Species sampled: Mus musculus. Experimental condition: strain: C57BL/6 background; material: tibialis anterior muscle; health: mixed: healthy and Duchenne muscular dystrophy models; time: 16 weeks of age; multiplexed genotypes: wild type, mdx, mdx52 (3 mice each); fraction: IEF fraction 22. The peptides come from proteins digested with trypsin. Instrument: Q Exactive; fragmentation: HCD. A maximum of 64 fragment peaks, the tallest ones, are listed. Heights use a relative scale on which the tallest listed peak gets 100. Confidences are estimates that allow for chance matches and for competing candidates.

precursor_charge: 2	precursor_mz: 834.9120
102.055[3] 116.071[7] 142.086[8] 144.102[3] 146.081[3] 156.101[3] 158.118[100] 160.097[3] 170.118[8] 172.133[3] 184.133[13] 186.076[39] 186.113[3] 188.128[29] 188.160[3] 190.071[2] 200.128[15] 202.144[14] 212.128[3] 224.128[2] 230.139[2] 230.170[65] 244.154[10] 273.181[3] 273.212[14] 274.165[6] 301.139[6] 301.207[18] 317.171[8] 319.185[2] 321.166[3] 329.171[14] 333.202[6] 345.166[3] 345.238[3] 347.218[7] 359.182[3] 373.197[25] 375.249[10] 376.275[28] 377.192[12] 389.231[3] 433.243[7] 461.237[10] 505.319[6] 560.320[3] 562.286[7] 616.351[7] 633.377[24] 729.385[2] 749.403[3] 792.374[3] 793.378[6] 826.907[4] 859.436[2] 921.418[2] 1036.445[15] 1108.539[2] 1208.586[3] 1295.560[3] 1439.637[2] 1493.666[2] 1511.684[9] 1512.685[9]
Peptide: (tmt)-AC(cam)TTEEDQEK(tmt)
Confidence in the match: confident, 99%
Modifications: a TMT 6/10/11-plex tag on the N-terminus, carbamidomethylation on C2 and a TMT 6/10/11-plex tag on K10
Calculated monoisotopic mass: 1667.8078 Da
Precursor mass error: +1.0 ppm
Matched intensity: 33%
Bonds covered: 8 of 9
Residues whose order the peaks leave open: T4-E5
Interpreted peaks:
ion	m/z
Imm-E	102.06
intact tag	230.17
a1	273.21
b1	301.21
y1	376.28
a2	433.24
b2	461.24
y2	505.32
b3	562.29
y3-NH3	616.35
y3	633.38
b5	792.37
y5-H2O	859.44
b6	921.42
b7	1036.45
y8	1208.59